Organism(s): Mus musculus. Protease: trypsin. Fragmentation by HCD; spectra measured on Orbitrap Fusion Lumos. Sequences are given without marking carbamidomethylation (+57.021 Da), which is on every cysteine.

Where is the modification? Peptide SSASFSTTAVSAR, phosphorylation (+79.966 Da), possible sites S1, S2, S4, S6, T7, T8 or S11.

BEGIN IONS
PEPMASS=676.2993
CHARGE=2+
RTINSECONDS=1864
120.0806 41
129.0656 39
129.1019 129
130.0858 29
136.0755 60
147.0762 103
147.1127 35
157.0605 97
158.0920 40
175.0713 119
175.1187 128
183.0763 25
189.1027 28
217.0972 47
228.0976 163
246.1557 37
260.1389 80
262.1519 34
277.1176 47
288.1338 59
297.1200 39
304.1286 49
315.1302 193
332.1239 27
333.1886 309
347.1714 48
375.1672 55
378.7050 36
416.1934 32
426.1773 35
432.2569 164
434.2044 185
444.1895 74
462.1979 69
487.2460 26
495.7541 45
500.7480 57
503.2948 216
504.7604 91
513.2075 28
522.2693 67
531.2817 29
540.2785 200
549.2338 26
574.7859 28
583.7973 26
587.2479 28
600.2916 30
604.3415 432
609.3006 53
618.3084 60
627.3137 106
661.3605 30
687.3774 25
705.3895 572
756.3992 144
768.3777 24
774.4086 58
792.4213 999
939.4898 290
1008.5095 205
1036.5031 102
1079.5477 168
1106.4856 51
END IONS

The modification is assigned to S4: SSAS[Phospho]FSTTAVSAR. b_2 at 175.0713 and y_10 at 1106.4856 can be matched with the modification on S4, but not with it on S2. The site that agrees with y_8 at 792.4213 and y_9 at 939.4898 is S4 and not S6. Looking at b_2 at 175.0713 and y_10 at 1106.4856, the match is with S4, not with S1.

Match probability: 99%
Fragment annotation: 120.0806: immonium F, 147.0762: a_2, 157.0605: b_2-H2O, 158.0920: y_1-NH3, 175.0713: b_2, 175.1187: y_1, 228.0976: b_3-H2O, 246.1557: y_2, 315.1302: b_4-H3PO4, 333.1886: y_3, 432.2569: y_4, 462.1979: b_5-H3PO4, 503.2948: y_5, 504.7604: y_10-H3PO4++, 540.2785: y_11-H3PO4++, 549.2338: b_6-H3PO4, 583.7973: y_12-H3PO4++, 604.3415: y_6, 627.3137: precursor-H3PO4++, 687.3774: y_7-H2O, 705.3895: y_7, 774.4086: y_8-H2O, 792.4213: y_8, 939.4898: y_9, 1008.5095: y_10-H3PO4, 1079.5477: y_11-H3PO4, 1106.4856: y_10